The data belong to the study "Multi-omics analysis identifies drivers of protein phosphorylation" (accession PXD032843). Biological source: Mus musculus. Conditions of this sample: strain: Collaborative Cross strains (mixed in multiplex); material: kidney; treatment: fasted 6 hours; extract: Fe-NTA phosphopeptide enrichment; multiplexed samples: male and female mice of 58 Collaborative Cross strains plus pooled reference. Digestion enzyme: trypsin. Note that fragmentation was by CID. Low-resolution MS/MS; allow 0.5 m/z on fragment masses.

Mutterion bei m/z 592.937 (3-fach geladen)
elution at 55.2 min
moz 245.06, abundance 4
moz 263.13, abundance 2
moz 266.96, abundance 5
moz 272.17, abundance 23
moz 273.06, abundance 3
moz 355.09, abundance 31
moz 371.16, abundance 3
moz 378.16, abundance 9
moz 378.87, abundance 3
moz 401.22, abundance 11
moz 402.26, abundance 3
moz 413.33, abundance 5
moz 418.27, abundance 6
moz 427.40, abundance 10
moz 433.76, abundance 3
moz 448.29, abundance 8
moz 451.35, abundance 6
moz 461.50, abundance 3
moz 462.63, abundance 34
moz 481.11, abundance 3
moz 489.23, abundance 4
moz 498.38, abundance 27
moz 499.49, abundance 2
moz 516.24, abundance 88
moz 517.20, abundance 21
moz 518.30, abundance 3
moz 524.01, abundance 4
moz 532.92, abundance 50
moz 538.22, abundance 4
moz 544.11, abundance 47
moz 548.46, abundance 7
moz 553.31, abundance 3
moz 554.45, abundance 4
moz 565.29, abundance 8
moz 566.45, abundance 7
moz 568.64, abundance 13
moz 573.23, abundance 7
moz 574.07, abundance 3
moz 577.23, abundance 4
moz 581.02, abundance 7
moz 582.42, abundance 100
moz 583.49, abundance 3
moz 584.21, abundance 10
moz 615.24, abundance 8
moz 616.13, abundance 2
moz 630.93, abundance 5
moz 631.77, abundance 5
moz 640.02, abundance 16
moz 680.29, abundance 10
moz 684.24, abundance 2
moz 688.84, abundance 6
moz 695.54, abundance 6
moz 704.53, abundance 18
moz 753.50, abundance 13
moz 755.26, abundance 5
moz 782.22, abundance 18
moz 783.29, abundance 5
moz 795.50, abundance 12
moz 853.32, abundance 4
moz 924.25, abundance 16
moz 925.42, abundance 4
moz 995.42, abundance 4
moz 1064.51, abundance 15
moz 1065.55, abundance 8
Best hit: [TMTpro]-LFDDEAS[Phospho]VDEPR
Match probability: 0.99
Modifications: a TMTpro tag on the N-terminus and phosphorylation on S7; Explained intensity: 56%; Precursor neutral mass: 1775.789 Da; Order not shown by the fragments: P11-R12
Fragment ions: y2+ = 272.17 | y7-H3PO4++ = 378.16 | y3+ = 401.22 | y3+ isotope = 402.26 | b1+ = 418.27 | y7++ = 427.40 | b5++ = 462.63 | b6-H2O++ = 489.23 | b6++ = 498.38 | y4+ = 516.24 | y4+ isotope = 517.20 | b7-H3PO4++ = 532.92 | b2+ = 565.29 | y5+ = 615.24 | y5+ isotope = 616.13 | b9-H3PO4++ = 640.02 | b3+ or y11++ = 680.29 | y6-H3PO4+ = 684.24 | b9++ = 688.84 | b10-H3PO4++ = 704.53 | b10++ = 753.50 | y7-H3PO4+ = 755.26 | y6+ = 782.22 | y6+ isotope = 783.29 | b4+ = 795.50 | y7+ = 853.32 | b6+ = 995.42 | b7-H3PO4+ = 1064.51 | b7-H3PO4+ isotope = 1065.55